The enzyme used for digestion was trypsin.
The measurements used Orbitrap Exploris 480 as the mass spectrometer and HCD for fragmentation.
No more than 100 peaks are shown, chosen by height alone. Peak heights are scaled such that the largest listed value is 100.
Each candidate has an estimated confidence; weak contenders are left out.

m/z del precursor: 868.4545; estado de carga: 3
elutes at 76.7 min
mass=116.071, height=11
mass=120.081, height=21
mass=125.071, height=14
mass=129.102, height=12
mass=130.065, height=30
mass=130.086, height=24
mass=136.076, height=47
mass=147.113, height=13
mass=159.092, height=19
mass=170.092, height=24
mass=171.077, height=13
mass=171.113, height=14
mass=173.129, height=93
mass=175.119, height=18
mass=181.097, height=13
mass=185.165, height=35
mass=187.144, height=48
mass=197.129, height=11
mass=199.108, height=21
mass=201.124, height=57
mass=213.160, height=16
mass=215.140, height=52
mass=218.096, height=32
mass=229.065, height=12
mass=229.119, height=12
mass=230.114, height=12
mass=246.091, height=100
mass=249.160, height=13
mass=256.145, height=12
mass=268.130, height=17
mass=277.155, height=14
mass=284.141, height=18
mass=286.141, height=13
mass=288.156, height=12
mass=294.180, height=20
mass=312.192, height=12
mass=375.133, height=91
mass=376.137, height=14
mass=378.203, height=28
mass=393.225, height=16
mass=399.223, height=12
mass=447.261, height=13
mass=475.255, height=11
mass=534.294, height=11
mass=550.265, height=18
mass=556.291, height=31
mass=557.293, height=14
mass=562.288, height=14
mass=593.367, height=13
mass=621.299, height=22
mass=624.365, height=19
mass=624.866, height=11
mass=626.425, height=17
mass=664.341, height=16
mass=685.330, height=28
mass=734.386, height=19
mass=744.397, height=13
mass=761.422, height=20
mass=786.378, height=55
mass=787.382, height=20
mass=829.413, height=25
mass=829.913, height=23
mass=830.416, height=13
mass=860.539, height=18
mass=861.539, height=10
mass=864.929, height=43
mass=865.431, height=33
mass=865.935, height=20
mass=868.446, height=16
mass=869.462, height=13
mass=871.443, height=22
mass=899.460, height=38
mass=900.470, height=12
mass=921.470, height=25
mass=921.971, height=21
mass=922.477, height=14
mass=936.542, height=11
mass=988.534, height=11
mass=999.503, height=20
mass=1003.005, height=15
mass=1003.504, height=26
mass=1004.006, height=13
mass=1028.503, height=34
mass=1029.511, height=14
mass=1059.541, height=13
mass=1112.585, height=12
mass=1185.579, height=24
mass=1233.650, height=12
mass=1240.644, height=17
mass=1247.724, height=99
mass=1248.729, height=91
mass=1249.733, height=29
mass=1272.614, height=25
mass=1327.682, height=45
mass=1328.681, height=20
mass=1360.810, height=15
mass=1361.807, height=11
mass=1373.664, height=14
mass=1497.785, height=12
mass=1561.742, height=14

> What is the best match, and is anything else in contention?
TVSPTLYIAC(cam)GISGAIQHLAGMGSAK (very likely, 90%)

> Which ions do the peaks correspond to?
246.091 -> int. GMG; 173.129 -> a2; 201.124 -> b2; 136.076 -> Imm-Y; 1327.682 -> y14; 864.929 -> y18++; 865.431 -> y18++ 13C; 378.203 -> int. TLY; 1003.504 -> y20++ 13C; 829.413 -> y17++; 921.470 -> y19++; 130.086 -> y1-NH3; 829.913 -> y17++ 13C; 871.443 -> y9; 621.299 -> y7; 921.971 -> y19++ 13C; 999.503 -> y10; 1328.681 -> y14 13C; 865.935 -> y18++ 13C2; 294.180 -> int. PTL-H2O; 734.386 -> y8; 550.265 -> y6; 1240.644 -> y13; 268.130 -> int. SPT-H2O; 664.341 -> y14++; 868.446 -> prec+++; 1003.005 -> y20++; 922.477 -> y19++ 13C2; 147.113 -> y1; 744.397 -> b7-H2O; 1004.006 -> y20++ 13C2; 830.416 -> y17++ 13C2; 286.141 -> int. SPT; 1059.541 -> y21++; 1497.785 -> y16; 399.223 -> int. SPTL; 288.156 -> b3; 1112.585 -> y11; 312.192 -> int. PTL; 129.102 -> y1-H2O; 475.255 -> int. PTLY

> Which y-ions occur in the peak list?
y1, y6, y7, y8, y9, y10, y11, y13, y14, y16, y17, y18, y19, y20 and y21.

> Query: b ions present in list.
b2 and b3.

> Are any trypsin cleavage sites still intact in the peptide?
It has none.

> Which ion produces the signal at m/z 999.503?
The signal at m/z 999.503 is annotated y10: the last 10 residues (QHLAGMGSAK), charge 1+.